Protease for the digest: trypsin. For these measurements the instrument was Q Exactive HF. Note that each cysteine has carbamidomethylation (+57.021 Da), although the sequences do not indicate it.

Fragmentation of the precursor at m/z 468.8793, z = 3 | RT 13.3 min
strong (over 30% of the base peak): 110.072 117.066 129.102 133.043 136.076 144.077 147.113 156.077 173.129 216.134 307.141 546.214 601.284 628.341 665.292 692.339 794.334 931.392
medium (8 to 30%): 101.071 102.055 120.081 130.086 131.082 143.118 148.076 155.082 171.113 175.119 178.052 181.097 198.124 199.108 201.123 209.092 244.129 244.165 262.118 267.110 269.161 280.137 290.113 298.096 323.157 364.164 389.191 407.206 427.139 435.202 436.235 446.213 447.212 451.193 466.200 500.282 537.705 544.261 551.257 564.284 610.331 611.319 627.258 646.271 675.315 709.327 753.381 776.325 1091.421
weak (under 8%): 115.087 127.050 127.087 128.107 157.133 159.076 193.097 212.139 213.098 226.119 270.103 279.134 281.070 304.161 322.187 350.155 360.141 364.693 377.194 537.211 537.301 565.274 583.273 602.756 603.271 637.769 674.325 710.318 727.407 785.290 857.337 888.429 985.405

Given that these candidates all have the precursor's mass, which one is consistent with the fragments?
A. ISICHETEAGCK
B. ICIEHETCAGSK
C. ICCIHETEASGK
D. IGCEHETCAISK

Selected: A, ISICHETEAGCK. Count the b and y ions that match: 13 for A, 2 for B, 2 for C and 3 for D.

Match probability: 99%
Marked peaks: 102.055 immonium E, 110.072 immonium H, 129.102 y1-H2O, 130.086 y1-NH3, 133.043 immonium C(cam), 147.113 y1, 173.129 a2, 201.123 b2, 290.113 y2-NH3, 307.141 y2, 360.141 int(ETE), 364.164 y3, 427.139 int(CHE), 435.202 y4, 466.200 y8++, 537.211 y9-H2O++, 537.705 y9-NH3++, 546.214 y9++, 602.756 y10++, 646.271 y11++, 665.292 y6, 776.325 y7-H2O, 794.334 y7, 931.392 y8, 1091.421 y9